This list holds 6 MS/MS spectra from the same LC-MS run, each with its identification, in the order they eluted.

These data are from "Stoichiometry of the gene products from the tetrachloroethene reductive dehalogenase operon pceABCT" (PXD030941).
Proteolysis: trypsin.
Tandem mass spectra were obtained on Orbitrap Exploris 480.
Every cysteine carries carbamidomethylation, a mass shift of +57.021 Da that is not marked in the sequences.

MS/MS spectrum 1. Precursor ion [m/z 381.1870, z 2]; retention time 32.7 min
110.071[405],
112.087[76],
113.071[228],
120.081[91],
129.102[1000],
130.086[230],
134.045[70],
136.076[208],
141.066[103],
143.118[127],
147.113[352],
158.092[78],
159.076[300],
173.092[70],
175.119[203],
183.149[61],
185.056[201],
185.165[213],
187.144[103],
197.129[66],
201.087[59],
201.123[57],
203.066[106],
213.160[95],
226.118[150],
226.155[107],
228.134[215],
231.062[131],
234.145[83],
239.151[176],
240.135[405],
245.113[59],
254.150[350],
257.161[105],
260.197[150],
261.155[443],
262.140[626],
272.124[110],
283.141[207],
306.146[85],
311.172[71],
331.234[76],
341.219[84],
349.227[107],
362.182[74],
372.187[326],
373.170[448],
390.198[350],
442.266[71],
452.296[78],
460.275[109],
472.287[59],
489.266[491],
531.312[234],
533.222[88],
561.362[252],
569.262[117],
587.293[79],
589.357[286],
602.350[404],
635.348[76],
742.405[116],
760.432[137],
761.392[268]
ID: DDAEAIK
Estimated probability: 0.90
Competing matches: none found
PTMs: none | Mass error: -1.1 ppm | Explained intensity: 20%
Annotation: 129.102: y1-H2O, 130.086: y1-NH3, 147.113: y1, 203.066: a2, 231.062: b2, 260.197: y2, 331.234: y3, 442.266: y4-H2O, 460.275: y4, 531.312: y5

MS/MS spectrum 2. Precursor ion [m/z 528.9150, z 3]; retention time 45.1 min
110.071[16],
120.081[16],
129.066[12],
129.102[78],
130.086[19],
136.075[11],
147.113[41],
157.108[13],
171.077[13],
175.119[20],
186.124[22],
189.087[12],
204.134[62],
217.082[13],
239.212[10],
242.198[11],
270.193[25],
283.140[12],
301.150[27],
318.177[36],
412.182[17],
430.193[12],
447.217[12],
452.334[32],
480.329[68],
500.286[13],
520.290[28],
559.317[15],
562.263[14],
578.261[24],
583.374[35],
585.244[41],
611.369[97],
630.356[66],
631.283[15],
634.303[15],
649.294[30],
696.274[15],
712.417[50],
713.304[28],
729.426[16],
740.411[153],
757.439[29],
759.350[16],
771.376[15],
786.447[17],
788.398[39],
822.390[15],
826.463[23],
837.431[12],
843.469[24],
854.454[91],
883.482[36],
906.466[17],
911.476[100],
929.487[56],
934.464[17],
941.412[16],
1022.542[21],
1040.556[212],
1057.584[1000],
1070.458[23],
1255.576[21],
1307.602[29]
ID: TDLGKEDIQSCYR
Estimated probability: 0.90
Competing matches: none found
PTMs: only the fixed ones | Mass error: -1.1 ppm | Explained intensity: 7%
Annotation: 136.075: imm. Y, 157.108: y1-H2O, 175.119: y1, 189.087: a2, 217.082: b2, 585.244: y4, 696.274: y5-NH3, 713.304: y5, 759.350: b7, 941.412: y7, 1070.458: y8, 1255.576: y10
Likely also present: RLPIMENGK/2 at m/z 529.29, with 147.113: y1, 204.134: y2, 270.193: b2, 318.177: y3, 447.217: y4, 480.329: b4, 578.261: y5, 611.369: b5, 740.411: b6, 788.398: y7, 854.454: b7, 911.476: b8

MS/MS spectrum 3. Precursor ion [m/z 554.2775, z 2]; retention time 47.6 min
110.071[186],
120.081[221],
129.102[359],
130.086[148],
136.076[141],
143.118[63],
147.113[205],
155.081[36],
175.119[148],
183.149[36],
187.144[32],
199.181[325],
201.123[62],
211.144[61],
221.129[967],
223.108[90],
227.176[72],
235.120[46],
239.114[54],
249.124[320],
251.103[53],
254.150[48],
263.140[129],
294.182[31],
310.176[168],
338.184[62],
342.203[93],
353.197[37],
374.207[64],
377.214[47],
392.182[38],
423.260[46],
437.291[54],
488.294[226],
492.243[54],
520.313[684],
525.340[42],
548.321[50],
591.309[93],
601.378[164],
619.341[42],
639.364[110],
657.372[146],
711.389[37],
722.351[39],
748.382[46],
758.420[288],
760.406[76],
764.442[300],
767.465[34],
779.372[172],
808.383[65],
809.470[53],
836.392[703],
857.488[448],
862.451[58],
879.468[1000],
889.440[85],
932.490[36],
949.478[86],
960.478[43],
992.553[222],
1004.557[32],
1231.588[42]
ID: GTIGGMVDTTR
Estimated probability: 0.90
Competing matches: none found
PTMs: none | Mass error: +1.3 ppm | Explained intensity: 14%
Annotation: 175.119: y1, 254.150: b3-H2O, 377.214: y3, 492.243: y4, 591.309: y5, 722.351: y6, 779.372: y7, 836.392: y8, 949.478: y9

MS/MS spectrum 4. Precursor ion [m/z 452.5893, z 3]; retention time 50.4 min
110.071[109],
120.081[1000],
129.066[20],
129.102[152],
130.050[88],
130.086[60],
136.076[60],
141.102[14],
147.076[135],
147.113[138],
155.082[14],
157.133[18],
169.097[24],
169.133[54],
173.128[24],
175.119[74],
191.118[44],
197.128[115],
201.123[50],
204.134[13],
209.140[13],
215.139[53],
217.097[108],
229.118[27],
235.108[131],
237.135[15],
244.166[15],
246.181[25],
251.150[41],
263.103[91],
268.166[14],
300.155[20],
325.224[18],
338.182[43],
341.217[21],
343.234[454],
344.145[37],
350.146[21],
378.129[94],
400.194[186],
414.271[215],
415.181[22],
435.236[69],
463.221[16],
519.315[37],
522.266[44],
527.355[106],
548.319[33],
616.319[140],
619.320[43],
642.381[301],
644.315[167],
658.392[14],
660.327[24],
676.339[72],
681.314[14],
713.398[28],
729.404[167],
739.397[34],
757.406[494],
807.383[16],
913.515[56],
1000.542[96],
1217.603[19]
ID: EILSSLDRTPPK
Estimated probability: 0.90
Competing matches: none found
PTMs: none | Mass error: +0.3 ppm | Explained intensity: 11%
Annotation: 129.102: y1-H2O, 130.086: y1-NH3, 147.113: y1, 215.139: a2, 244.166: y2, 341.217: y3, 548.319: y10-H2O(2+), 713.398: y6, 913.515: y8, 1000.542: y9

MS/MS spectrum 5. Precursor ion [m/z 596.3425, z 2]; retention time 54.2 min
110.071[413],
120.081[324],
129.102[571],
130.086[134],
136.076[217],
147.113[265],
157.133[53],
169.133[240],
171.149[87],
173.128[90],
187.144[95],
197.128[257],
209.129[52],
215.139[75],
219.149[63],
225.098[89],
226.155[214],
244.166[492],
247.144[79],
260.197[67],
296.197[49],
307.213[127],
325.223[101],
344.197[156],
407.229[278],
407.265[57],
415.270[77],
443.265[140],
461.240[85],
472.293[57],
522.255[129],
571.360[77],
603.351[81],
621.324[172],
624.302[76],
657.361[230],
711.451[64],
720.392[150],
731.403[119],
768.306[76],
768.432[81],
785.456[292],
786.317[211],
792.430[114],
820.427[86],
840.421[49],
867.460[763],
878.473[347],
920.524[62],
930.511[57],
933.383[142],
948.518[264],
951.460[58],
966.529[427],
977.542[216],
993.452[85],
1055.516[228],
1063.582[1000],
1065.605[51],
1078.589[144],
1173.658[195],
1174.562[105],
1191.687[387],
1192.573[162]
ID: KPVFVVDYPK
Estimated probability: 0.99
Competing matches: none found
PTMs: none | Mass error: +0.4 ppm | Explained intensity: 65%
Annotation: 120.081: imm. F, 129.102: y1-H2O, 130.086: y1-NH3, 136.076: imm. Y, 147.113: y1, 169.133: internal-PV-CO, 197.128: internal-PV, 209.129: b2-NH3, 219.149: internal-VF-CO, 226.155: b2, 244.166: y2, 247.144: internal-VF, 307.213: b3-H2O, 325.223: b3, 344.197: internal-PVF, 407.229: y3, 443.265: internal-PVFV, 461.240: internal-FVVD, 472.293: b4, 522.255: y4, 571.360: b5, 621.324: y5, 657.361: internal-PVFVVD, 720.392: y6, 768.432: b7-NH3, 785.456: b7, 867.460: y7, 920.524: a8, 930.511: b8-H2O, 948.518: b8, 966.529: y8, 1063.582: y9

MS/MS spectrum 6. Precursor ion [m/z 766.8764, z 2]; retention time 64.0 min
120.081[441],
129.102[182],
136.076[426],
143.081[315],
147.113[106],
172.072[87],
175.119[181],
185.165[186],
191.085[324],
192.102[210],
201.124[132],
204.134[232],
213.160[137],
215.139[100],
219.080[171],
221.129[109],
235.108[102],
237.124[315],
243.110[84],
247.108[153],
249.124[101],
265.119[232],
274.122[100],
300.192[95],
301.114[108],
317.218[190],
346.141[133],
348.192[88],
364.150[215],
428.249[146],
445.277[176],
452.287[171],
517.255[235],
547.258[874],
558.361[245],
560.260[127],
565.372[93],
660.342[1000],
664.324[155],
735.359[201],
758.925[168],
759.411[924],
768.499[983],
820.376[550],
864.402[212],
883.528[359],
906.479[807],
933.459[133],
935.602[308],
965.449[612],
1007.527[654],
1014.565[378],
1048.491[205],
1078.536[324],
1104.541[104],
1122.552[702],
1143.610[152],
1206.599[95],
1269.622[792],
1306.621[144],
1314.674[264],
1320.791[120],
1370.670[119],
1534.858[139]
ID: SMGNEMDPILQIGK
Estimated probability: 0.99
Competing matches: none found
PTMs: none | Mass error: +0.5 ppm | Explained intensity: 24%
Annotation: 129.102: y1-H2O, 147.113: y1, 191.085: a2, 204.134: y2, 219.080: b2, 300.192: y3-NH3, 301.114: internal-GNE, 317.218: y3, 428.249: y4-NH3, 445.277: y4, 452.287: internal-PILQ, 558.361: y5, 565.372: internal-PILQI, 768.499: y7, 883.528: y8, 1014.565: y9, 1143.610: y10, 1314.674: y12
Likely also present: VLNQLTEAFPNMR/2 at m/z 766.90, with 175.119: y1, 213.160: b2, 517.255: y4, 664.324: y5, 735.359: y6, 864.402: y7, 965.449: y8, 1078.536: y9, 1206.599: y10